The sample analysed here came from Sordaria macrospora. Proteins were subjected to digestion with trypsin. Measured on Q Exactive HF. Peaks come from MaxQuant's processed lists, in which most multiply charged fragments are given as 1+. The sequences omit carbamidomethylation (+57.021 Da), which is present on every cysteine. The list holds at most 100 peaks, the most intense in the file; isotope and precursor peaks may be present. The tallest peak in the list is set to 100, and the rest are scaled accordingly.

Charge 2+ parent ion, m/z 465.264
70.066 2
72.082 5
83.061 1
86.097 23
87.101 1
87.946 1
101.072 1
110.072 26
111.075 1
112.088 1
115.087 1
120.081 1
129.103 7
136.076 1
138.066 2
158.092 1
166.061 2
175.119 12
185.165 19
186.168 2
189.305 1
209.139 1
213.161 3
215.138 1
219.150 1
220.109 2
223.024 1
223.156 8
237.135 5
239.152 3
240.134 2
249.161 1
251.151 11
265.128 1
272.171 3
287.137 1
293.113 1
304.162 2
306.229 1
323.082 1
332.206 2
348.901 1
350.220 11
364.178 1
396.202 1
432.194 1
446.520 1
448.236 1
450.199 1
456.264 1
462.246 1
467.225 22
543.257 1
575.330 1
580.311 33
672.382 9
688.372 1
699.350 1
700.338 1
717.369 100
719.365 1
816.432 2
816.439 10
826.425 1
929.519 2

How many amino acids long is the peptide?
Residues: 7.

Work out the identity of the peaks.
175.119 -> y1, 304.162 -> y2, 467.225 -> y3, 580.311 -> y4, 717.369 -> y5, 816.439 -> y6, 213.161 -> b2, 350.220 -> b3, 158.092 -> y1-NH3, 287.137 -> y2-NH3, 450.199 -> y3-NH3, 700.338 -> y5-NH3, 332.206 -> b3-H2O, 185.165 -> a2, 456.264 -> precursor-H2O^2, 929.519 -> precursor, 209.139 -> internal-VH-CO, 223.156 -> internal-HL-CO, 237.135 -> internal-VH, 251.151 -> internal-HL, 293.113 -> internal-YE, 543.257 -> internal-HLYE, 72.082 -> V immonium, 86.097 -> L/I immonium, 110.072 -> H immonium, 112.088 -> R-NH3 immonium, 136.076 -> Y immonium, 87.101 -> L/I immonium 13C, 111.075 -> H immonium 13C, 186.168 -> a2 13C

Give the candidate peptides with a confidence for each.
IVHLYER
Reliability: 0.99

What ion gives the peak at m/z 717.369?
m/z 717.369, ion y5, the last 5 residues (HLYER), charge 1+.

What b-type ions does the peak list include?
b2 and b3.